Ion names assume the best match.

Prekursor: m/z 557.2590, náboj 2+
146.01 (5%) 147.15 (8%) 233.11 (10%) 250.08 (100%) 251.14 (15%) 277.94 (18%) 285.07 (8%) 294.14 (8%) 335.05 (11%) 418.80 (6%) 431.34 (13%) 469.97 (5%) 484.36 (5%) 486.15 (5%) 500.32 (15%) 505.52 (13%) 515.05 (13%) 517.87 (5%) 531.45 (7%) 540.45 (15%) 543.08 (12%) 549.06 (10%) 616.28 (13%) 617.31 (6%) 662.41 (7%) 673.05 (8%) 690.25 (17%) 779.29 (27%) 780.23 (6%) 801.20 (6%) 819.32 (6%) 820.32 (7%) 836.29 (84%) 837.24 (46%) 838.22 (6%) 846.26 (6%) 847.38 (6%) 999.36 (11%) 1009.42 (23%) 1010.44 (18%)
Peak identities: 147.15 = y1 +K, 294.14 = y2 +F, 431.34 = y3 +H, 616.28 = y5 +NA, 779.29 = y6 +Y, 836.29 = y7 +G, 418.80 = y7²⁺, 999.36 = y8 +Y, 500.32 = y8²⁺, 277.94 = b2 +NY, 335.05 = b3 +G, 820.32 = b7, 819.32 = y7-NH3, 250.08 = a2, 617.31 = y5 iso1, 780.23 = y6 iso1, 837.24 = y7 iso1
First choice: NYGYNAHFK
Chance of being right: 0.99
Mods: none | Formula: C52H68N14O14 | Precursor mass error: -0.4 ppm | Protein: ATP synthase subunit alpha (atpA, D6GTQ8) | Neutral mass: 1112.503 Da | Stretches of unproven order: N5-A6

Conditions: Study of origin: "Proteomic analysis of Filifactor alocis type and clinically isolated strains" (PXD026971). The sample derives from Filifactor alocis. Sample details: material: cells; medium: fastidious anaerobe agar; time: 3 days; extract: tryptic digest (PreOmics iST). For digestion, trypsin was used. Tandem mass spectra were obtained on Orbitrap Fusion by means of HCD fragmentation. MS2 resolution: low (0.5 m/z tolerance).